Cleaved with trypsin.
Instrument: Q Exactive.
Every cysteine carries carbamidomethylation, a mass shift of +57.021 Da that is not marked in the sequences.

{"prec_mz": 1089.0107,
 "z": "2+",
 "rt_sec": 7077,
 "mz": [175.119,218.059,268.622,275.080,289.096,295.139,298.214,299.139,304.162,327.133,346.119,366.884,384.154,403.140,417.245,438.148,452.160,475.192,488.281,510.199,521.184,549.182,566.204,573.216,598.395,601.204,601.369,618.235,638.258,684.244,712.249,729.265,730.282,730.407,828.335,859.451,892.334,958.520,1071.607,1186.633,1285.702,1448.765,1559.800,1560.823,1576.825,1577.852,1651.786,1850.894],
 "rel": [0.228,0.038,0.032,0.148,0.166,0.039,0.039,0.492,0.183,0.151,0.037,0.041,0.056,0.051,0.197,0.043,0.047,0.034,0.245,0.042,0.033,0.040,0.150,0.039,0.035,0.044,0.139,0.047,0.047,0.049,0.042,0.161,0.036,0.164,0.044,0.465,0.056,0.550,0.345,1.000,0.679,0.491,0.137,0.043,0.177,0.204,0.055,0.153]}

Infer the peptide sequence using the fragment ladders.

At charge 2+, a precursor m/z of 1089.0107 gives a neutral mass of 2176.007 Da.

From the C-terminus, the y series, with water plus one proton (19.018) as its origin:
y1 175.119: +156.101 = R
y2 304.162: +129.043 = E
y3 417.245: +113.083 = L/I
y4 488.281: +71.036 = A
y5 601.369: +113.088 = L/I
y6 730.407: +129.038 = E
y7 859.451: +129.044 = E
y8 958.520: +99.069 = V
y9 1071.607: +113.087 = L/I
y10 1186.633: +115.026 = D
y11 1285.702: +99.069 = V
y12 1448.765: +163.063 = Y
y13 1576.825: +128.060 = Q
y? 1850.894: +274.069 = a mass that would fit C(+57.02) + N
Intact peptide (MH+) less the final y ion: 326.12 = maybe Y + Y

The b ions, taken from the N-terminus, build up from a proton (1.007):
b2 327.133: +326.126 = maybe Y + Y
b3 384.154: +57.021 = G
b5 601.204: +217.050 = a mass that would fit C(+57.02) + G
b6 729.265: +128.061 = Q
b7 892.334: +163.069 = Y

The steps fix [326.126]G[217.050]QYVDLVEELALER, where a mass stands for residues that they leave open. Mass does not tell L from I, so L stands for either.

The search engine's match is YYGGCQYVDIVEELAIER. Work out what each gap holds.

- YY: calculated 326.127, observed 326.126
- GC[+57.0215]: calculated 217.052, observed 217.050
Total: 2176.015 Da calculated, 2176.007 Da from the precursor.

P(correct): 99%
Peak annotations: 175.119 is y1; 218.059 is int. GC; 275.080 is int. GGC; 289.096 is int. CQ; 298.214 is int. LAI; 299.139 is a2; 304.162 is y2; 327.133 is b2; 346.119 is int. GCQ; 384.154 is b3; 403.140 is int. GGCQ; 417.245 is y3; 452.160 is int. CQY; 488.281 is y4; 573.216 is a5; 601.204 is b5; 601.369 is y5; 712.249 is b6-NH3; 729.265 is b6; 730.407 is y6; 859.451 is y7; 892.334 is b7; 958.520 is y8; 1071.607 is y9; 1186.633 is y10; 1285.702 is y11; 1448.765 is y12; 1559.800 is y13-NH3; 1576.825 is y13; 1850.894 is y16